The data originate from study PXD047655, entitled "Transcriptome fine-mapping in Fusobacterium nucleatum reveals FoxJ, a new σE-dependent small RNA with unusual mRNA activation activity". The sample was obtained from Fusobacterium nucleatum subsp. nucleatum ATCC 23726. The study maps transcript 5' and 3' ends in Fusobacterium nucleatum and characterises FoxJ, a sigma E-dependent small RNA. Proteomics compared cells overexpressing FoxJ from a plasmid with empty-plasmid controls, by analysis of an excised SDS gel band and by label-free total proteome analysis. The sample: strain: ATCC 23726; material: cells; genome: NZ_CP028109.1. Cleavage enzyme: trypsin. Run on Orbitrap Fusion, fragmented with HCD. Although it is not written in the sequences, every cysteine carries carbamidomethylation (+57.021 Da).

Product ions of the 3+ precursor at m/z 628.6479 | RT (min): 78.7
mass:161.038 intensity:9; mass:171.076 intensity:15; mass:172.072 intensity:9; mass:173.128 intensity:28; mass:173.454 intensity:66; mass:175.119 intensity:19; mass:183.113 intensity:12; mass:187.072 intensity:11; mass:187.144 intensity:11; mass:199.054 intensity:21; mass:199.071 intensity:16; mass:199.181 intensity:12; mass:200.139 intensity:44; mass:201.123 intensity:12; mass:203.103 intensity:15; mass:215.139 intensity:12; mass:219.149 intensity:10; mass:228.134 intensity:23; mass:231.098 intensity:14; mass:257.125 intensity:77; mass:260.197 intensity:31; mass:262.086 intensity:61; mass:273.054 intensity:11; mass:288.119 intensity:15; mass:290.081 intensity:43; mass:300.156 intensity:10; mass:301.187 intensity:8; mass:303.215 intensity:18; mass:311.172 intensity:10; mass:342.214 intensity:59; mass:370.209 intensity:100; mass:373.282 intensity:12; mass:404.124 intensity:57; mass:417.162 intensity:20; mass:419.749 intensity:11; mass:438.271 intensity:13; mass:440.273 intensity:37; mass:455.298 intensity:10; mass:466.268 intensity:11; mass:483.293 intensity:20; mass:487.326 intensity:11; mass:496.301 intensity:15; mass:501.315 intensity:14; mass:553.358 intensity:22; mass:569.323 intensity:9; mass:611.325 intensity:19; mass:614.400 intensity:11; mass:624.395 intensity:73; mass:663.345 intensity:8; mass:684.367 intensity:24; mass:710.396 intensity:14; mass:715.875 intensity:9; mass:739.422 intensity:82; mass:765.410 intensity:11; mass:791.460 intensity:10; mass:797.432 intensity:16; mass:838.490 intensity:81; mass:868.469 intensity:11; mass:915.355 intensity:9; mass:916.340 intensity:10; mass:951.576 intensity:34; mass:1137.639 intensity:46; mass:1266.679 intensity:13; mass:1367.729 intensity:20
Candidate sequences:
1. CENITEGEIVDAIHRK | 99%
Modifications: only the fixed ones
Formula: C78H130N24O28S
Mass error: +0.6 ppm
Explained intensity: 53%
Observed mass: 1882.922 Da
Fragment ions:
internal-EG	187.072
internal-IT-CO	187.144
internal-NI-CO	200.139
internal-TE-CO	203.103
internal-IT	215.139
internal-NI	228.134
internal-TE	231.098
a2	262.086
internal-TEG	288.119
b2	290.081
internal-GEI	300.156
y2	303.215
b3	404.124
internal-TEGE	417.162
y7²⁺	419.749
y3	440.273
y4	553.358
y10²⁺	569.323
y5	624.395
y12²⁺	684.367
y6	739.422
y7	838.490
b8-H2O	915.355
b8-NH3	916.340
y8	951.576
y10	1137.639
y11	1266.679
y12	1367.729